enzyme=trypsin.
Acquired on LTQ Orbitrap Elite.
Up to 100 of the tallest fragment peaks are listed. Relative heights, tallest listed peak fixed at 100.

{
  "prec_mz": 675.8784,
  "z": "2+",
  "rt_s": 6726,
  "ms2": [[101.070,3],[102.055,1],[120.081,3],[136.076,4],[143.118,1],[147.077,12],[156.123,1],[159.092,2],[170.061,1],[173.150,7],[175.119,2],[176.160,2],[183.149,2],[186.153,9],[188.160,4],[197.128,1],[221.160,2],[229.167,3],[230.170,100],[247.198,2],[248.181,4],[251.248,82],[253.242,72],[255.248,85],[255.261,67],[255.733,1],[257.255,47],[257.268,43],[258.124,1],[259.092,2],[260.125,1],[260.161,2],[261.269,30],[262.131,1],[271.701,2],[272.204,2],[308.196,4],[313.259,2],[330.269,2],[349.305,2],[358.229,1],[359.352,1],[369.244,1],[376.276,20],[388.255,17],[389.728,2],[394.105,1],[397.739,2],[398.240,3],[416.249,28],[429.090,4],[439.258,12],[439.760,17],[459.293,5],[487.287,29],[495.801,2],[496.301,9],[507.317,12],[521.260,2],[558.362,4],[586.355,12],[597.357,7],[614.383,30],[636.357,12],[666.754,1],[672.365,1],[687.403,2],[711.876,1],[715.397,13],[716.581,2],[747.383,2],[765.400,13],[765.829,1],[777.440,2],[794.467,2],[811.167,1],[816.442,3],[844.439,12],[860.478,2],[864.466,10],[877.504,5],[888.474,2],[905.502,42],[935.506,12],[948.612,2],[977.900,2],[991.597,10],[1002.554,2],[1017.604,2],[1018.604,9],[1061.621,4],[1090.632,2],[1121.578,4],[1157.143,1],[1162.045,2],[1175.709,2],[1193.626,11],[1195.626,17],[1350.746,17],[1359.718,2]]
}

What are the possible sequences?
#1 [+229.1629]-WAVEEMK[+229.1629], firm

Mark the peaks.
whole tag 230.170, b2 487.287, b1 416.249, y1 376.276, a1 388.255, p 1350.746, b4 715.397, y4 765.400, y6 935.506, b3 586.355, y3 636.357, y2 507.317, b5 844.439, y5 864.466, a2 459.293, a3 558.362, a5 816.442, a4 687.403, y4-H2O 747.383, immonium W 159.092, immonium E 102.055